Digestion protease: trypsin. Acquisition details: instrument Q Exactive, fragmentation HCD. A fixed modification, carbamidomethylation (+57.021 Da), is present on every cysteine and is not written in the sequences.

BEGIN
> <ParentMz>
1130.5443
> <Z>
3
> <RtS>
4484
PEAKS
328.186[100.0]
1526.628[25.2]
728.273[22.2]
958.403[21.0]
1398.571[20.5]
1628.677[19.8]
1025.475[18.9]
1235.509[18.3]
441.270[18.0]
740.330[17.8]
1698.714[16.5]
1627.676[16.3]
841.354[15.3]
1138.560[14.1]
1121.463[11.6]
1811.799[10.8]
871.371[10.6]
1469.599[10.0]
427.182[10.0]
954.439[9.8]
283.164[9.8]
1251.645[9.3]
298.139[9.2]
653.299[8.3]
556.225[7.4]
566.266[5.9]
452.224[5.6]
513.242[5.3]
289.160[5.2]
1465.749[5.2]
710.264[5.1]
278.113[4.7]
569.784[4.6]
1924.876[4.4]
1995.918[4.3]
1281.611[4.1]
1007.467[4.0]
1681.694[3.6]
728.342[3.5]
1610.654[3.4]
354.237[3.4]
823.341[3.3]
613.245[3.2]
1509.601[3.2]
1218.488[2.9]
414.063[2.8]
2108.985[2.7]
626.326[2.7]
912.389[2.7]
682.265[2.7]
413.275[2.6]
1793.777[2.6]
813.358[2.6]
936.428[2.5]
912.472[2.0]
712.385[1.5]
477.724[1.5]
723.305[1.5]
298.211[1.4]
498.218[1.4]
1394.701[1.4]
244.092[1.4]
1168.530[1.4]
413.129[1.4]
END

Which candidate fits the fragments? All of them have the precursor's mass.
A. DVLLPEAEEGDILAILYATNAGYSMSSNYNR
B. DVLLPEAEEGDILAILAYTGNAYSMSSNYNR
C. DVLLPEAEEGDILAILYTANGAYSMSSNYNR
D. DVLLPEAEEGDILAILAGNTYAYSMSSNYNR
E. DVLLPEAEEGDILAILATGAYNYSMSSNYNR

E. Matched b and y ions per candidate: 19 for A, 20 for B, 19 for C, 20 for D and 24 for E.

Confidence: secure
Assigned peaks: [(278.113, "internal YN"), (289.160, "y2"), (298.139, "internal PEA"), (298.211, "internal ILA"), (328.186, "b3"), (413.275, "a4"), (427.182, "y7-H2O++"), (441.270, "b4"), (452.224, "y3"), (556.225, "internal PEAEE"), (566.266, "y4"), (613.245, "internal PEAEEG"), (653.299, "y5"), (723.305, "y6-NH3"), (740.330, "y6"), (841.354, "y15-NH3++"), (871.371, "y7"), (954.439, "y17-NH3++"), (958.403, "y8"), (1121.463, "y9"), (1168.530, "b11"), (1218.488, "y10-NH3"), (1235.509, "y10"), (1281.611, "b12"), (1394.701, "b13"), (1398.571, "y11"), (1465.749, "b14"), (1469.599, "y12"), (1509.601, "y13-NH3"), (1526.628, "y13"), (1610.654, "y14-NH3"), (1627.676, "y14"), (1628.677, "y14 13C"), (1681.694, "y15-NH3"), (1698.714, "y15"), (1793.777, "y16-H2O"), (1811.799, "y16"), (1924.876, "y17"), (1995.918, "y18"), (2108.985, "y19")]